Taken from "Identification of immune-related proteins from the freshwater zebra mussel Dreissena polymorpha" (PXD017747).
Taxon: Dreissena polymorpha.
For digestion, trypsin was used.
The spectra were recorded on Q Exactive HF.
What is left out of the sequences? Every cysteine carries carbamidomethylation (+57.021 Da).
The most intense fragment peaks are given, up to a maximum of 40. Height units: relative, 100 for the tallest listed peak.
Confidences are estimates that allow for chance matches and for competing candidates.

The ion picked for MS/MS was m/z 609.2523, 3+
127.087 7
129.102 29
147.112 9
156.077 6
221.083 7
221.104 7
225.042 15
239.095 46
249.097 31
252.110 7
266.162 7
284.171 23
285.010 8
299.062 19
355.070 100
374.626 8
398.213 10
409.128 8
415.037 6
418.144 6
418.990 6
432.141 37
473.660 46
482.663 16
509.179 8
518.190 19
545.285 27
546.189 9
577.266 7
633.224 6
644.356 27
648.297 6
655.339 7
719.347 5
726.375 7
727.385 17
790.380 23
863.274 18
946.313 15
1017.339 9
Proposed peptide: (-17.03)-QHCHSDDTAM(+15.99)VFNHK (99%)
Modified residues: cyclisation to pyroglutamate on the N-terminus and oxidation on M10
Calculated monoisotopic mass: 1824.7308 Da
Mass error: +2.3 ppm
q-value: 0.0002
Taxon: Dreissena polymorpha
Neutral mass: 1824.735 Da
Order not fixed by the main ion series: Q1-H2
Fragment annotation:
b8-18^2	473.660
b7^2	432.141
b2	249.097
y1-18	129.102
y5	644.356
y4	545.285
y2	284.171
b9^2	518.190
b7	863.274
y6-64	727.385
b8^2	482.663
b8-18	946.313
y3	398.213
b4	546.189
b9-18	1017.339
y1	147.112
b6^2	374.626
b3	409.128
b9-18^2	509.179
int. NH	252.110
a2	221.104
y2-18	266.162
b5	633.224